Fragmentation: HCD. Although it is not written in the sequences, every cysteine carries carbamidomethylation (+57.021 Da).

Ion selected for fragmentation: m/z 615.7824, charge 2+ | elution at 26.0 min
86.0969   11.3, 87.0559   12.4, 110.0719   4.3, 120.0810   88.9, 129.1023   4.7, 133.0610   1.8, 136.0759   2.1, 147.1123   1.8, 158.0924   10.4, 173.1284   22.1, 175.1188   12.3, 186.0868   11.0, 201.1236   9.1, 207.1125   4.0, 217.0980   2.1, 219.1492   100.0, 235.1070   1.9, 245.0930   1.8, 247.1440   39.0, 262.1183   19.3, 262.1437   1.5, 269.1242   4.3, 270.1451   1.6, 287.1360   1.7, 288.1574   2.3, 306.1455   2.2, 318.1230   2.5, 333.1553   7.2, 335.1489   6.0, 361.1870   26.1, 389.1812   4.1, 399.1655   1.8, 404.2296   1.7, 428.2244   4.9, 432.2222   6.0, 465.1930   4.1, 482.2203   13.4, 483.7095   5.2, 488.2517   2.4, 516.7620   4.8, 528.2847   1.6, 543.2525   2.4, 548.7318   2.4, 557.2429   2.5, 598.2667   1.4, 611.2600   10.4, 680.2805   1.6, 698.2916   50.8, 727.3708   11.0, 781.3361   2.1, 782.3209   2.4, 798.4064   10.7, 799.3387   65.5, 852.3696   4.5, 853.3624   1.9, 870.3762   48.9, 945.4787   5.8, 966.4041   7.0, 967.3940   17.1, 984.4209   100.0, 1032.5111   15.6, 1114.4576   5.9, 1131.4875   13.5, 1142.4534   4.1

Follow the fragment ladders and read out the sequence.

Precursor m/z 615.7824 at 2+ works out to 1229.550 Da neutral mass.

y series | from C-terminus | start H2O + H+ (19.018):
y1 175.1188: +156.1010 = R
y2 335.1489: +160.0301 = C(+57.02)
y3 482.2203: +147.0714 = F
y4 611.2600: +129.0397 = E
y5 698.2916: +87.0316 = S
y6 799.3387: +101.0471 = T
y7 870.3762: +71.0375 = A
y8 984.4209: +114.0447 = N
y9 1131.4875: +147.0666 = F
Delta (MH+ - last y): 99.07 = V

b series read N-terminus first; origin at a proton (1.007):
b2 247.1440: +246.1367 = a gap consistent with F + V
b3 361.1870: +114.0430 = N
b4 432.2222: +71.0352 = A

The matching sequence is VFNATSEFCR, which has a calculated mass of 1229.550 Da.

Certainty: 99%
Ion assignments: 219.1492 (a2+) | 984.4209 (y8+) | 120.0810 (imm. F) | 799.3387 (y6+) | 698.2916 (y5+) | 870.3762 (y7+) | 247.1440 (b2+) | 361.1870 (b3+) | 262.1183 (internal-FN) | 967.3940 (y8-NH3+) | 1131.4875 (y9+) | 482.2203 (y3+) | 87.0559 (imm. N) | 175.1188 (y1+) | 186.0868 (internal-NA) | 611.2600 (y4+) | 158.0924 (y1-NH3+) | 333.1553 (internal-FNA) | 966.4041 (y8-H2O+) | 432.2222 (b4+) | 335.1489 (y2+) | 1114.4576 (y9-NH3+) | 483.7095 (y8-H2O++) | 852.3696 (y7-H2O+) | 269.1242 (internal-NAT-H2O) | 465.1930 (y3-NH3+) | 318.1230 (y2-NH3+) | 557.2429 (y9-H2O++) | 781.3361 (y6-H2O+) | 287.1360 (internal-NAT) | 404.2296 (a4+) | 680.2805 (y5-H2O+)